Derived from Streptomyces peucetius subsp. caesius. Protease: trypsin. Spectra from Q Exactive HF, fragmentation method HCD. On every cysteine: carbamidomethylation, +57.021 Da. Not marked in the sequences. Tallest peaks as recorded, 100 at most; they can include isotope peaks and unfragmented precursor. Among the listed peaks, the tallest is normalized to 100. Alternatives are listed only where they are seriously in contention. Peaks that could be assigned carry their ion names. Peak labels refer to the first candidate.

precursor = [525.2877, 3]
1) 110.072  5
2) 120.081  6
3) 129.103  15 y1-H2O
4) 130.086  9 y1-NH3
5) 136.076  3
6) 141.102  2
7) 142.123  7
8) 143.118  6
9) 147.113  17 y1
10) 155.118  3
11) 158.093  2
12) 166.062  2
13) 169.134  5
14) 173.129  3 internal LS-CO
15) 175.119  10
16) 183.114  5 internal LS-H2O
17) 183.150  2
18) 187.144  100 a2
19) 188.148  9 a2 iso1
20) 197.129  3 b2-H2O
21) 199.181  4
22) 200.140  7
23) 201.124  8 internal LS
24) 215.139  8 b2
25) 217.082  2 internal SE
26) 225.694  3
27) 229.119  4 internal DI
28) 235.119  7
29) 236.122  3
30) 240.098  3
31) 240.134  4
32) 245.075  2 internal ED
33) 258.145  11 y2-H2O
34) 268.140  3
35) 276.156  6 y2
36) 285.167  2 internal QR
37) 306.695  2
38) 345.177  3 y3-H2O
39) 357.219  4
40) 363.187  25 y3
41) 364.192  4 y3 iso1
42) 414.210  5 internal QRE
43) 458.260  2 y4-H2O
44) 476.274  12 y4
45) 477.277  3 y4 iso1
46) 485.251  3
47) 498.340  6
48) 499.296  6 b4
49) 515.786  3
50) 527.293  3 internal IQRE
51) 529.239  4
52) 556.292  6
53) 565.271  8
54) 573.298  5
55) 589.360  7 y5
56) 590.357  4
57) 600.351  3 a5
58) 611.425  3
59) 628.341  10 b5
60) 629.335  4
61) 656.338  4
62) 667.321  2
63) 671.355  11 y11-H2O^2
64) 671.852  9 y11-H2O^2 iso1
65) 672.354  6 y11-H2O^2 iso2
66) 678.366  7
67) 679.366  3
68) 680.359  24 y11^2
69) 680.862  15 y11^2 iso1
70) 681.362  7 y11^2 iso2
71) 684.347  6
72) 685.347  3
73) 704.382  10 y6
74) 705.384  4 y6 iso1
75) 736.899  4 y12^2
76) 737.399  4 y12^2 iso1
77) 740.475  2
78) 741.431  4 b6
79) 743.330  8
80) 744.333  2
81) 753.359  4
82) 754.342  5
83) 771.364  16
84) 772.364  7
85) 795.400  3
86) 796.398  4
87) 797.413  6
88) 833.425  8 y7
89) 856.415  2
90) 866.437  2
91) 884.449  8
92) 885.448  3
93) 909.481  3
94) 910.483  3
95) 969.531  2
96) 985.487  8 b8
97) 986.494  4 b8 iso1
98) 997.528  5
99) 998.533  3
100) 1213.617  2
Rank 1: TIQREIEDILSEK
Assignment confidence: high, 99%
Calculated monoisotopic mass: 1572.8359 Da; Matched intensity: 61%; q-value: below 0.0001; Source protein: ATP-dependent Clp protease ATP-binding subunit (OGH68_20580, A0ABY6ICN5); Location: 773-785; Protein's organism: Streptomyces peucetius; Measured neutral mass: 1572.841 Da; Order taken from the database: Q3-R4